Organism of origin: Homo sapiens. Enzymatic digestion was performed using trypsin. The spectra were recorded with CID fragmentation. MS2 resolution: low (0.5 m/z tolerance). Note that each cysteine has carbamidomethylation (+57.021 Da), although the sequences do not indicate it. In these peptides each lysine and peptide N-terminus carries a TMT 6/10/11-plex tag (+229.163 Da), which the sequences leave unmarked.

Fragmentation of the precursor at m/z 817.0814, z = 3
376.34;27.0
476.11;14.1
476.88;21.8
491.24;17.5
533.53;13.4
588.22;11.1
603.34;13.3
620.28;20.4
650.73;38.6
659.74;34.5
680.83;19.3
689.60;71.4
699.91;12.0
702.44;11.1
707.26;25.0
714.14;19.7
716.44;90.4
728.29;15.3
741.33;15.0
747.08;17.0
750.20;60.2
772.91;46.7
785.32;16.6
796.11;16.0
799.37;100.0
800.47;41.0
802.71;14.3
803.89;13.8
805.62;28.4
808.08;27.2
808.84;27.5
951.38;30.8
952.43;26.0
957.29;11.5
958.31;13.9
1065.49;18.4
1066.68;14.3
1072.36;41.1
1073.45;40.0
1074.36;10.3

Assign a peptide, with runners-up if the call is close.
SIGGGIDQDPSQNPFSEDK (prob. 0.99)

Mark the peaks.
* 376.34 = y1
* 491.24 = y2
* 620.28 = y3
* 689.60 = y10²⁺
* 707.26 = y4
* 747.08 = y11²⁺
* 750.20 = b13²⁺
* 951.38 = y6
* 957.29 = b8
* 1065.49 = y7
* 1066.68 = y7 iso1
* 1072.36 = b9

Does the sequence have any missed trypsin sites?
None were missed.

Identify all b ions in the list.
b8, b9 and b13.